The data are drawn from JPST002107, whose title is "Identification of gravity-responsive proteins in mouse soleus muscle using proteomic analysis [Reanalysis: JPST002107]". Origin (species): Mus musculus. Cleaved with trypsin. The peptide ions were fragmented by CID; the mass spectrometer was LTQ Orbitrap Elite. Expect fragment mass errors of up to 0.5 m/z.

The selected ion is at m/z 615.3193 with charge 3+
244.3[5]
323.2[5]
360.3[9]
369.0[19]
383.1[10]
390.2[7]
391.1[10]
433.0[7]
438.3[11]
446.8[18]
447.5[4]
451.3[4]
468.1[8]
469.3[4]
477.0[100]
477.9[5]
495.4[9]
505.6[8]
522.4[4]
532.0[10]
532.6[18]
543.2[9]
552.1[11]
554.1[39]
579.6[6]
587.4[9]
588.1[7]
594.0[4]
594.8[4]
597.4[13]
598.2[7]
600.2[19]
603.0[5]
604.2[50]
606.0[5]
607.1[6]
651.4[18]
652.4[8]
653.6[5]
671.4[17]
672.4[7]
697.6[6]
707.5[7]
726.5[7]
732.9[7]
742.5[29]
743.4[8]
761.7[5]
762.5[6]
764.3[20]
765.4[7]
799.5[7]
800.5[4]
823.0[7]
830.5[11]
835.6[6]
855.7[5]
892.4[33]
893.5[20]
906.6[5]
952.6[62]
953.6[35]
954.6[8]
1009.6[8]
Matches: {"GQH[Carbamidomethyl]AAEIQPLAQSHATK": "40%", "[Carbamidomethyl]-GQHAAEIQPLAQSHATK": "30%"}
These differ only in where the modification sits.
Precursor neutral mass: 1842.936 Da
Peak labels, taking the likeliest candidate:
244.3[5] <unknown>
323.2[5] <unknown>
360.3[9] <unknown>
369.0[19] <unknown>
383.1[10] <b(7)++>
390.2[7] <unknown>
391.1[10] <unknown>
433.0[7] <unknown>
438.3[11] <unknown>
446.8[18] <b(8)++>
447.5[4] <unknown>
451.3[4] <b(4)>
468.1[8] <y(9)-H2O++>
469.3[4] <unknown>
477.0[100] <y(9)++>
477.9[5] <unknown>
495.4[9] <b(9)++>
505.6[8] <unknown>
522.4[4] <b(5)>
532.0[10] <y(10)-H2O++>
532.6[18] <unknown>
543.2[9] <y(5)>
552.1[11] <b(10)++>
554.1[39] <y(15)+++>
579.6[6] <unknown>
587.4[9] <b(11)++>
588.1[7] <unknown>
594.0[4] <unknown>
594.8[4] <unknown>
597.4[13] <y(11)++>
598.2[7] <unknown>
600.2[19] <unknown>
603.0[5] <unknown>
604.2[50] <unknown>
606.0[5] <unknown>
607.1[6] <unknown>
651.4[18] <b(6) or b(12)++>
652.4[8] <unknown>
653.6[5] <unknown>
671.4[17] <y(6)>
672.4[7] <y(6) M+1>
697.6[6] <y(13)++>
707.5[7] <unknown>
726.5[7] <unknown>
732.9[7] <y(14)++>
742.5[29] <y(7)>
743.4[8] <y(7) M+1>
761.7[5] <unknown>
762.5[6] <unknown>
764.3[20] <b(7)>
765.4[7] <b(7) M+1>
799.5[7] <unknown>
800.5[4] <unknown>
823.0[7] <unknown>
830.5[11] <unknown>
835.6[6] <unknown>
855.7[5] <y(8)>
892.4[33] <b(8)>
893.5[20] <b(8) M+1>
906.6[5] <unknown>
952.6[62] <y(9)>
953.6[35] <y(9) M+1>
954.6[8] <unknown>
1009.6[8] <unknown>